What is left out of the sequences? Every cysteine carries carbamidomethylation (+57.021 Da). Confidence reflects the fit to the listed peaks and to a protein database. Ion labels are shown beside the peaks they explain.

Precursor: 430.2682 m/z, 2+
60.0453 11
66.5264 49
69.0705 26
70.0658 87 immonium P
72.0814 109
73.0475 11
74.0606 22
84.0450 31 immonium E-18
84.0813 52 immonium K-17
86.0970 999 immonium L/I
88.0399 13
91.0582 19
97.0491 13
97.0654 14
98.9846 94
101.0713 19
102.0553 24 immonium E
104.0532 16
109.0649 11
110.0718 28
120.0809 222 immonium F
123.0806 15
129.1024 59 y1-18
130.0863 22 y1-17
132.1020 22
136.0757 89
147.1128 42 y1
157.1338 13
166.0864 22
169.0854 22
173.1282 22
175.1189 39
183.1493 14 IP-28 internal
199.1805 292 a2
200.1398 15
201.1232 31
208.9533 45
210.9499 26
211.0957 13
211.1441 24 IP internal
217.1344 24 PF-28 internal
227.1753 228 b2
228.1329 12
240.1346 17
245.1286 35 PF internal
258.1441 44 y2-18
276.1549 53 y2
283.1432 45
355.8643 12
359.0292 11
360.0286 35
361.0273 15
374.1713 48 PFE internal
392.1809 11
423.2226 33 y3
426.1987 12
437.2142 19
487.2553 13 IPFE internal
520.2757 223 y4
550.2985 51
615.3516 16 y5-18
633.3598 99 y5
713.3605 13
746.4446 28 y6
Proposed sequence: ILIPFEK 98%
Modifications: none; Molecular formula: C43H70N8O10; Precursor error: +0.4 ppm

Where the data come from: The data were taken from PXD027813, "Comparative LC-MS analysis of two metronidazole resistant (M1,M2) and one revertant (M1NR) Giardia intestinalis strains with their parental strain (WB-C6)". Organism(s): Giardia lamblia ATCC 50803. Proteomic comparison of two UV-mutagenesis-derived, in vitro selected metronidazole-resistant Giardia intestinalis lines (M1, M2) and a spontaneous sensitive revertant (M1NR) with their parental line WB-C6, to find changes underlying metronidazole resistance. Four replicates per line were grown without metronidazole; M1 was also grown with 20 µM metronidazole. Experimental condition: material: trophozoite cells; medium: TYI-S-33; strain: WB-C6; genotype: parental, metronidazole sensitive. Digested with trypsin. Fragment spectra were generated by HCD and measured on Q Exactive Plus.